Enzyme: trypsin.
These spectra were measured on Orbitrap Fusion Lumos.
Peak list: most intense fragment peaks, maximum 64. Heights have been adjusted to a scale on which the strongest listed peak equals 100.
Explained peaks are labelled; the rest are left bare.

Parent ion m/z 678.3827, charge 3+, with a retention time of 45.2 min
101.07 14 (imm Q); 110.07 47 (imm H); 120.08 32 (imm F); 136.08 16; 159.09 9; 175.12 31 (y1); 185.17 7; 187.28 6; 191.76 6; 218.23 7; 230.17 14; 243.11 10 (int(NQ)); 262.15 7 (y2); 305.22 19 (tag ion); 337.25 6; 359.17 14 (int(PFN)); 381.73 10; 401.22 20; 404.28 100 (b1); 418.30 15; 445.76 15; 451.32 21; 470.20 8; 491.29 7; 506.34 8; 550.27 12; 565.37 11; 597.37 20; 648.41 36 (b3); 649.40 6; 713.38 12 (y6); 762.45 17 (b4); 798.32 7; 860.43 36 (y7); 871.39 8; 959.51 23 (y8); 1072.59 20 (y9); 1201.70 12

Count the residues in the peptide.
A total of 15 residues.

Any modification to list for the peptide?
Yes. To be listed: a TMTpro tag on the N-terminus.

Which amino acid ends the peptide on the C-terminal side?
R (arginine).

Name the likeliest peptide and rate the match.
[TMTpro]-VPFNQALVFSNLHSR (prob. 99%)